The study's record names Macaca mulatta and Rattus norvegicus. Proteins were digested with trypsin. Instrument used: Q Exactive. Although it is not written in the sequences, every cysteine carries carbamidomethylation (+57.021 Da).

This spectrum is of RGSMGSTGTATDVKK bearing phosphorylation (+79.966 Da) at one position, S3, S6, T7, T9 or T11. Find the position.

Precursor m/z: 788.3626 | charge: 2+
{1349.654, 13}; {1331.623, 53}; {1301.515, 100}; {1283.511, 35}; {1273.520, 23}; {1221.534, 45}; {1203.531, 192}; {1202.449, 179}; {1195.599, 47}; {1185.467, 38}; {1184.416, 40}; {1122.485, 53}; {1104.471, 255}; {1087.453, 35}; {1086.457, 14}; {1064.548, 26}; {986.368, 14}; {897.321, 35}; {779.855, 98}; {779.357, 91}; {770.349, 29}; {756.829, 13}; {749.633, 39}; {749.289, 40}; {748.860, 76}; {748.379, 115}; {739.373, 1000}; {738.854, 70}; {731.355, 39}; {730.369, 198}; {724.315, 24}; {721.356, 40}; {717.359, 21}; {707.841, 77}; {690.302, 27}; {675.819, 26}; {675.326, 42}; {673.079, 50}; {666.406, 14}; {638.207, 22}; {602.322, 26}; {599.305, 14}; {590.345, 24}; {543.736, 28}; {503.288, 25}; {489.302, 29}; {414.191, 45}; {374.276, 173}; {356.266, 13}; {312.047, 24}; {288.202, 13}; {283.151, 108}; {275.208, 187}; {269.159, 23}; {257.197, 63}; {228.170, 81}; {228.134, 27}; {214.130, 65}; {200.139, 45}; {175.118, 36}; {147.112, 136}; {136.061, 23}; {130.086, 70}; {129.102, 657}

site: S3 | peptide: RGS(+79.97)MGSTGTATDVKK. Ion evidence (y(11) at 1064.548 and y(12) at 1195.599) fits S3, not S6. The assignment to S3 agrees with y(11) at 1064.548 and y(12) at 1195.599, while the assignment to T7 does not. Localization to S3 is in line with y(11) at 1064.548 and y(12) at 1195.599; localization to T9 is not.

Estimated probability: 99%
Peak identities:
  129.102 y(1)-H2O
  130.086 y(1)-NH3
  147.112 y(1)
  214.130 b(2)
  228.170 internal-VK
  257.197 y(2)-H2O
  275.208 y(2)
  283.151 b(3)-H3PO4
  356.266 y(3)-H2O
  374.276 y(3)
  414.191 b(4)-H3PO4
  489.302 y(4)
  590.345 y(5)
  638.207 b(6)-H2O
  739.373 precursor-H3PO4 2+
  779.357 precursor-H2O 2+
  779.855 precursor-NH3 2+
  897.321 b(9)-H2O
  986.368 b(10)
  1064.548 y(11)
  1104.471 b(12)-H3PO4
  1195.599 y(12)
  1202.449 b(12)
  1203.531 b(13)-H3PO4
  1273.520 a(13)
  1283.511 b(13)-H2O
  1301.515 b(13)
  1331.623 b(14)-H3PO4